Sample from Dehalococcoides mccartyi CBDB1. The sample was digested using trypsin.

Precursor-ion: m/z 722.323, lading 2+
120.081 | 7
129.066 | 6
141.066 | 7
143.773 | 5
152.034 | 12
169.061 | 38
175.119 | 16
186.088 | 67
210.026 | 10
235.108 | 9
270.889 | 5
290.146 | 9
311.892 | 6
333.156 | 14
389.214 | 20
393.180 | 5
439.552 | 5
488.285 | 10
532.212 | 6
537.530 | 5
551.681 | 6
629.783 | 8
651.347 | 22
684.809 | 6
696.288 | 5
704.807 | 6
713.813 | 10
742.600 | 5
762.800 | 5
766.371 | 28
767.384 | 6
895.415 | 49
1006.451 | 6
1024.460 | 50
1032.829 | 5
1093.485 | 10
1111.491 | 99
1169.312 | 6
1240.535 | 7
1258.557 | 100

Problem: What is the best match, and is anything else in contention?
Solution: GQFSEEDYVVDR (0.99)

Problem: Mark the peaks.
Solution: {"120.081": "immonium F", "169.061": "b2-NH3", "175.119": "y1", "186.088": "b2", "235.108": "int. FS", "290.146": "y2", "333.156": "b3", "389.214": "y3", "488.285": "y4", "629.783": "y10^2", "651.347": "y5", "684.809": "y11-H2O^2", "713.813": "precursor-NH3^2", "766.371": "y6", "895.415": "y7", "1006.451": "y8-H2O", "1024.460": "y8", "1093.485": "y9-H2O", "1111.491": "y9", "1258.557": "y10"}

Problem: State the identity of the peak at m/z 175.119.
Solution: Ion: y1. m/z: 175.119. Corresponds to the last residue (R), charge 1+.